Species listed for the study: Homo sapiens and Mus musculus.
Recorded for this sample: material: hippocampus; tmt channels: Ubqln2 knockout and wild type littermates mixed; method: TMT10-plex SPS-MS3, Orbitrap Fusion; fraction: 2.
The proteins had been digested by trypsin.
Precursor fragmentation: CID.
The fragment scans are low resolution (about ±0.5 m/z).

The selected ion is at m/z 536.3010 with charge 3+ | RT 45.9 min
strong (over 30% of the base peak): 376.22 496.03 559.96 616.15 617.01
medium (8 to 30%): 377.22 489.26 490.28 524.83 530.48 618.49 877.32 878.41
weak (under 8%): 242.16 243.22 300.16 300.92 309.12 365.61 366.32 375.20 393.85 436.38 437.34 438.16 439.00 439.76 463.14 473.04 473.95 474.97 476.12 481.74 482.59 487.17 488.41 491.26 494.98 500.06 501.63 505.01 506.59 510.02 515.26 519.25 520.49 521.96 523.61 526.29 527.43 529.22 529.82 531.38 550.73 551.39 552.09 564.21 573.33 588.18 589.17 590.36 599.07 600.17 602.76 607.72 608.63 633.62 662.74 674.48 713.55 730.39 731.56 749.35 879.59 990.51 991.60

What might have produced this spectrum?
1. [TMT6plex]-TEEC[Carbamidomethyl]QLQLK[TMT6plex]: 0.99

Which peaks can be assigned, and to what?
y1+ +K[TMT6plex] 376.22; y2+ +L 489.26; y3++ +Q 309.12; b3+ +[TMT6plex]-TEE 589.17; b4+ +C[Carbamidomethyl] 749.35; b4++ 375.20; b5+ +Q 877.32; b6+ +L 990.51; b6++ 496.03; b7++ +Q 559.96; b8++ +L 616.15; precursor-H2O+++ 530.48; y1+ iso1 377.22; y2+ iso1 490.28; b5+ iso1 878.41; b6+ iso1 991.60

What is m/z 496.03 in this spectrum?
At m/z 496.03: b6++, corresponding to the first 6 residues (TEECQL), charge 2+.